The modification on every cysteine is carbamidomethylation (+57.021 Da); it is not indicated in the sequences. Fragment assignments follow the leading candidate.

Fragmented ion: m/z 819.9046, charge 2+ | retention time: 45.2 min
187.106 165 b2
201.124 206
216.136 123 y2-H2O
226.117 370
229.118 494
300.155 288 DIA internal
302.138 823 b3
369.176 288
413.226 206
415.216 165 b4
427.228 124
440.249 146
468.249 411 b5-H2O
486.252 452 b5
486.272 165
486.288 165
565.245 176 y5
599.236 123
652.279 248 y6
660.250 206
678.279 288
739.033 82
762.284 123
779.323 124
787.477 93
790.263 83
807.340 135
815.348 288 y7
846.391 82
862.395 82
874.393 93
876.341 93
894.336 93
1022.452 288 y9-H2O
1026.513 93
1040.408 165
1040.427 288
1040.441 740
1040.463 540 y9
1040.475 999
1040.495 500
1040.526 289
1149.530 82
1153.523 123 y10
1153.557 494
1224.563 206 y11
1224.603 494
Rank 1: SVDIAIPQYSSDESK
Confidence in the match: 99%
Formula: C70H111N17O28
Calculated mass: 1637.7784 Da
Precursor error: +9.9 ppm
Intensity explained: 35%
Cleavages seen: 8 of 14
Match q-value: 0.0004

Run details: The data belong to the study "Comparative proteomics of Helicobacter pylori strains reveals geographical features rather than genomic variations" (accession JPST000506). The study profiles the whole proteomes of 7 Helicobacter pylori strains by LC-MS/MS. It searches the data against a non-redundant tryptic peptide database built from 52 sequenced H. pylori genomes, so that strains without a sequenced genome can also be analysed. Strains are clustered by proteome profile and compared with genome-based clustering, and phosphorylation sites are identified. Sample conditions: organism: Helicobacter pylori. Digestion protease: trypsin.